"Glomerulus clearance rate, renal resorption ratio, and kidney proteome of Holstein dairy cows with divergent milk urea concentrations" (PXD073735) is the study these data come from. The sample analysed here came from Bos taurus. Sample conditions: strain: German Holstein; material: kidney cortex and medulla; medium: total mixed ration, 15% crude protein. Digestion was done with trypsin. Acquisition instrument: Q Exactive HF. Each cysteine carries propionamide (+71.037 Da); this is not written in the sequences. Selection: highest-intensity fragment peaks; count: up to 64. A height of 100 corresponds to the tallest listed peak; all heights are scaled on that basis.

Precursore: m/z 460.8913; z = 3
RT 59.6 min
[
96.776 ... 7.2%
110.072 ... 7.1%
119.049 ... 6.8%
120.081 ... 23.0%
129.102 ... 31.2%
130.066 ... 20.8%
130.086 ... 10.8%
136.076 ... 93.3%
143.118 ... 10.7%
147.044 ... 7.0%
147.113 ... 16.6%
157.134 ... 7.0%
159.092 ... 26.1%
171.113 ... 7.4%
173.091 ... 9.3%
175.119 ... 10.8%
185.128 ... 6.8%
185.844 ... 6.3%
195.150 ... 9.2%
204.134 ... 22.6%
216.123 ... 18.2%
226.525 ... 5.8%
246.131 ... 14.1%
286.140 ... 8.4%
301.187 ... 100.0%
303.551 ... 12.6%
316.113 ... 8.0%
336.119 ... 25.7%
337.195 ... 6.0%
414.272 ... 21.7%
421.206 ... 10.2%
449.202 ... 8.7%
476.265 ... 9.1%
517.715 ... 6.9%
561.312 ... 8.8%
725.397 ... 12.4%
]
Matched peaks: 147.11 is y1 +K; 204.13 is y2 +G; 301.19 is y3 +P; 414.27 is y4 +I; 561.31 is y5 +M(ox); 336.12 is b3 +YGD; 449.20 is b4 +L; 129.10 is y1-H2O; 130.09 is y1-NH3; 421.21 is a4; 157.13 is int LA-CO; 185.13 is int LA; 286.14 is int GDL; 136.08 is imm. Y; 159.09 is imm. W
Assignment: YGDLANWM(ox)IPGK [0.99]
Bond coverage: 7 of 11 | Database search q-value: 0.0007 | Precursor neutral mass: 1379.652 Da